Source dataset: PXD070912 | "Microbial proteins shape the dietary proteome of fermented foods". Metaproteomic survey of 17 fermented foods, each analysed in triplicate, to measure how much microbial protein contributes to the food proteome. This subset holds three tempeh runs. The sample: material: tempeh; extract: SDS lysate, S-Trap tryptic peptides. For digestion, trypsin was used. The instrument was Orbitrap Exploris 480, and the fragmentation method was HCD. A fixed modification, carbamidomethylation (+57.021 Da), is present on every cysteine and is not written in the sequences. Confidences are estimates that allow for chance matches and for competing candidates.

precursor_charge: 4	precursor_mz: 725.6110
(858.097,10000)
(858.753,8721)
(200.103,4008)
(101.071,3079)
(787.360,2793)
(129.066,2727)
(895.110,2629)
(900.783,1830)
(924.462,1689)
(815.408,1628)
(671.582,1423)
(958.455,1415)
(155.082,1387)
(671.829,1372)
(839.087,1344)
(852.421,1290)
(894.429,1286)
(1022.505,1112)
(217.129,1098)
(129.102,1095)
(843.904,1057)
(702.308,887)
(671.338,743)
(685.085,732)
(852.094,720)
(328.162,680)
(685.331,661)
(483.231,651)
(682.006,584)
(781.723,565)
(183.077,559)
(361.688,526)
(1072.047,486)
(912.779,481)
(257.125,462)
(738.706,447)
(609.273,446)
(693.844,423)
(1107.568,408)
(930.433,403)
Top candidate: GAAQGATEAVKQTLGLGEHDQDNRRNY
Confidence: 99%
Modifications: none
Chemical formula: C119H191N41O44
Theoretical neutral mass: 2898.3969 Da
Matched intensity: 63%
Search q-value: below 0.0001
Measured neutral mass: 2898.415 Da
Residues the ladder does not order: G1-A2, G15-L16, G17-E18, H19-D20, Q21-D22, N23-Y27
Assigned peaks:
101.071	a2
129.066	b2
200.103	b3
257.125	int AQG
328.162	b4
361.688	y5++
483.231	y7++
609.273	y9++
682.006	y17+++
702.308	y11++
738.706	y19+++
781.723	y20+++
787.360	y13++
815.408	y21+++
839.087	y22+++
843.904	y14++
858.097	y23+++
894.429	y15++
900.783	y24+++
924.462	y25+++
958.455	y16++
1022.505	y17++
1072.047	y18++
1107.568	y19++